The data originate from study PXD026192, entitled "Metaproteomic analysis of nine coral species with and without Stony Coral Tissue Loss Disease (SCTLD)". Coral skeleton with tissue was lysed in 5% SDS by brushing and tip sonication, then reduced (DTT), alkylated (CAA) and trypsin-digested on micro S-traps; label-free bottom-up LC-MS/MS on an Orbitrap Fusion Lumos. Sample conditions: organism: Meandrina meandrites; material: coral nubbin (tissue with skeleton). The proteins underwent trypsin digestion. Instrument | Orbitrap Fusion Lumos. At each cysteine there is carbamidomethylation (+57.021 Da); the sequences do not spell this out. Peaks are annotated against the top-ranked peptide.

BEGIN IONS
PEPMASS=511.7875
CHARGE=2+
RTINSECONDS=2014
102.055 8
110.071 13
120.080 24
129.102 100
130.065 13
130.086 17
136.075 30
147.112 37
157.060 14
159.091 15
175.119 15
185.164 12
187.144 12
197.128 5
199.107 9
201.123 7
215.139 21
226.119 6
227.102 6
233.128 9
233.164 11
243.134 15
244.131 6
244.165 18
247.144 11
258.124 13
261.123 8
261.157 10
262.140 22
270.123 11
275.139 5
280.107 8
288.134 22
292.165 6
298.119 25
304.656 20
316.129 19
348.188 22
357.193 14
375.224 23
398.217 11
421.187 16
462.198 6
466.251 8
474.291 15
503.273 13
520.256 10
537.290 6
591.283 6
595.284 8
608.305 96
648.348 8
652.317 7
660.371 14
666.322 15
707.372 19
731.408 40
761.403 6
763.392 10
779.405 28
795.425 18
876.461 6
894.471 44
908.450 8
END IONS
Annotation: {"147.112": "y1", "262.140": "y2", "375.224": "y3", "474.291": "y4", "660.371": "y5", "731.408": "y6", "894.471": "y7", "292.165": "b2", "648.348": "b5", "876.461": "b7", "129.102": "y1-18", "130.086": "y1-17", "244.131": "y2-18", "275.139": "b2-17", "503.273": "precursor-17^2", "357.193": "internal AWV", "421.187": "internal YAW", "520.256": "internal YAWV", "136.075": "Y immonium", "159.091": "W immonium"}
Top hit: KYAWVLDK (very strong)
Mods: none
Chemical formula: C50H75N11O12
Calculated monoisotopic mass: 1021.5597 Da
Mass error: +0.8 ppm
Matched intensity: 41%
Bond coverage: 7 of 7
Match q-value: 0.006
Observed mass: 1021.560 Da
Residues whose order the peaks leave open: none